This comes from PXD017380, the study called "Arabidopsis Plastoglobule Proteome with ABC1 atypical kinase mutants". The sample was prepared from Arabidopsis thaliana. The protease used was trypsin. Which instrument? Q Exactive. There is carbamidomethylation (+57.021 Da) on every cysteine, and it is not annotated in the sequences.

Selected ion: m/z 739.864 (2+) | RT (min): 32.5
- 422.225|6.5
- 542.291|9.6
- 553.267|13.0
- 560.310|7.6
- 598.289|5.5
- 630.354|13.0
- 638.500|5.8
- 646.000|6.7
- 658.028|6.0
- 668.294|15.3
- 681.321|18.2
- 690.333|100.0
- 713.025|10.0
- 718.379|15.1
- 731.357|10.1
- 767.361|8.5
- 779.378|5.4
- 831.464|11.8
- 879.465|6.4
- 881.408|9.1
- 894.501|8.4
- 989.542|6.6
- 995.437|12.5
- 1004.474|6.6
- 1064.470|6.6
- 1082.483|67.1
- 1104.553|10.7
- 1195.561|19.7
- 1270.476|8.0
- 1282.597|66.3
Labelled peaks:
422.225,y4
553.267,y5
668.294,y6
767.361,y7
881.408,y8
1082.483,y10
1195.561,y11
598.289,y11++
1282.597,y12
690.333,y13++
1064.470,y10-H2O
681.321,y13-H2O++
731.357,precursor-NH3++
Best match: VPSLSNNVDMSSTK (99%)
Modifications: none
Formula: C60H103N17O24S
Backbone bonds with an ion: 9 of 13
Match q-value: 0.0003
Measured neutral mass: 1477.713 Da